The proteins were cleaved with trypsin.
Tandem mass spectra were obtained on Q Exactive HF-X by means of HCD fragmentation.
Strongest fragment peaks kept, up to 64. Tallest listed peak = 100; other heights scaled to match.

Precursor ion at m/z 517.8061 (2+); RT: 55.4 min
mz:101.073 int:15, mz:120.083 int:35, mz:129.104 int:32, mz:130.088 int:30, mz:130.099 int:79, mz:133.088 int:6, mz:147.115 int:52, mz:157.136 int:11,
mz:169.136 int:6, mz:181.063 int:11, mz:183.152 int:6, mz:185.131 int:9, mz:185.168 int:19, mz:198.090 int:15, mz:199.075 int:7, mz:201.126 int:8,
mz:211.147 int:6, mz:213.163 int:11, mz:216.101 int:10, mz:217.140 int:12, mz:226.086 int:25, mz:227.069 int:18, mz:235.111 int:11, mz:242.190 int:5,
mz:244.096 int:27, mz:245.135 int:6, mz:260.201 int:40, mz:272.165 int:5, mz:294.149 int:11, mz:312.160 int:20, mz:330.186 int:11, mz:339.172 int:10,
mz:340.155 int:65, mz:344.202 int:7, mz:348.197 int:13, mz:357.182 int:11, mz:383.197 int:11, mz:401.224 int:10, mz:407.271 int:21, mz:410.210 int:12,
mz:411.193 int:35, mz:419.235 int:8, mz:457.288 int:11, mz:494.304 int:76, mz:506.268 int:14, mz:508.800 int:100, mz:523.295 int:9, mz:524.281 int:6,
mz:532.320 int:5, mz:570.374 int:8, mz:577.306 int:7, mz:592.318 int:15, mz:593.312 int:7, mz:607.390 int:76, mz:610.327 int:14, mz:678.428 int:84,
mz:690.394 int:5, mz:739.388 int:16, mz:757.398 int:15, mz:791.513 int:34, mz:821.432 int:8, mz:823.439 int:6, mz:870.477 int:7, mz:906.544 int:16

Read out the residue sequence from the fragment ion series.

For precursor m/z 517.8061 and charge 2+: neutral mass 1033.598 Da.

y series, read from the C-terminus, starting from water plus a proton (19.018):
y1 147.115: +128.097 = K
y2 260.201: +113.086 = L/I
y3 407.271: +147.070 = F
y4 494.304: +87.033 = S
y5 607.390: +113.086 = L/I
y6 678.428: +71.038 = A
y7 791.513: +113.085 = L/I
y8 906.544: +115.031 = D
Taking the last y ion from MH+ leaves 128.06 = Q

Beginning at a proton (1.007), read the b ions from the N-terminus:
b2 244.096: +243.089 = perhaps D + Q, or E + N, or G + W (order unknown)
b3 357.182: +113.086 = L/I

Peptide match QDLALSFLK; calc. mass 1033.581 Da. Telling L from I takes more than these masses.

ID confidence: 0.99
Marked peaks:
mz,ion
147.115,y1
260.201,y2
407.271,y3
494.304,y4
607.390,y5
678.428,y6
791.513,y7
906.544,y8
244.096,b2
357.182,b3
129.104,y1-H2O
130.088,y1-NH3
242.190,y2-H2O
226.086,b2-H2O
227.069,b2-NH3
339.172,b3-H2O
340.155,b3-NH3
410.210,b4-H2O
411.193,b4-NH3
523.295,b5-H2O
524.281,b5-NH3
610.327,b6-H2O
757.398,b7-H2O
870.477,b8-H2O
101.073,a1
216.101,a2
508.800,precursor-H2O 2+
157.136,int. LA-CO
185.131,int. LA
201.126,int. LS
235.111,int. SF
272.165,int. ALS
330.186,int. LSF-H2O
348.197,int. LSF
419.235,int. ALSF
120.083,imm. F